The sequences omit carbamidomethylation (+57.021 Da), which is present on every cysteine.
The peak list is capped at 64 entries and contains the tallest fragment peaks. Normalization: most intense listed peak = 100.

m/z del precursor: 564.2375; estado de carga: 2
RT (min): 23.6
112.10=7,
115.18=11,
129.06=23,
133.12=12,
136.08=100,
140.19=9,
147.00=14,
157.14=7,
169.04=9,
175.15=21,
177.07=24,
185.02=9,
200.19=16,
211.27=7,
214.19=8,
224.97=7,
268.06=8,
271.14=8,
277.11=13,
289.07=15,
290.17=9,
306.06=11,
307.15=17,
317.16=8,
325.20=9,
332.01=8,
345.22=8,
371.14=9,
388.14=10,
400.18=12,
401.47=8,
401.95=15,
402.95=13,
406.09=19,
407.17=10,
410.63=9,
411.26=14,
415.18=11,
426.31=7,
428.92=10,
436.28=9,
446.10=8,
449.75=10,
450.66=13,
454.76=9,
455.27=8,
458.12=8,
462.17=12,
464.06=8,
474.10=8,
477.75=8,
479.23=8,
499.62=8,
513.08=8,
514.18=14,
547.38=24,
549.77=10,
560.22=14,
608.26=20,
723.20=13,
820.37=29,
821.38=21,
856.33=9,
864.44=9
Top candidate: GSYPDSDVCK [high]
Mods: only the fixed ones; Molecular formula: C46H70N12O19S; Theoretical neutral mass: 1126.4601 Da; Mass error: +0.3 ppm; Bond coverage: 6 of 9; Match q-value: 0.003; Observed mass: 1126.460 Da; Order not fixed by the main ion series: G1-Y3, S6-D7
Marked peaks: 136.08 imm Y, 820.37 y7, 129.06 y1-18, 608.26 y5, 406.09 y3, 307.15 y2, 289.07 y2-18, 147.00 y1, 723.20 y6, 388.14 y3-18 or b4-17, 410.63 y7^2

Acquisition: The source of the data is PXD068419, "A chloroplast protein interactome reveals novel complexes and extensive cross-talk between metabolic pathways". Source organism: Chlamydomonas reinhardtii. Affinity purification-mass spectrometry of Venus-3xFLAG-tagged chloroplast proteins in Chlamydomonas reinhardtii was used to map chloroplast protein-protein interactions. Each tagged bait line was purified twice from independently grown cultures, and co-purifying proteins were identified by LC-MS/MS. Cryo-ground cells, digitonin solubilization, anti-FLAG magnetic bead pull-down with 3xFLAG peptide elution, short SDS-PAGE, in-gel trypsin digestion; nanoLC C18 30-min gradient, Orbitrap Fusion Lumos DDA positive mode, HCD ion-trap MS2. Sample details: material: cells; genotype: expressing Venus-3xFLAG-tagged chloroplast protein; treatment: anti-FLAG affinity purification; medium: TP medium, air bubbling, 150 umol photons m-2 s-1 light; extract: FLAG pull-down eluate, in-gel tryptic digest. Peptides were generated by digestion with trypsin. Mass spectrometer used: Orbitrap Fusion Lumos. Fragment m/z values are accurate only to about 0.5.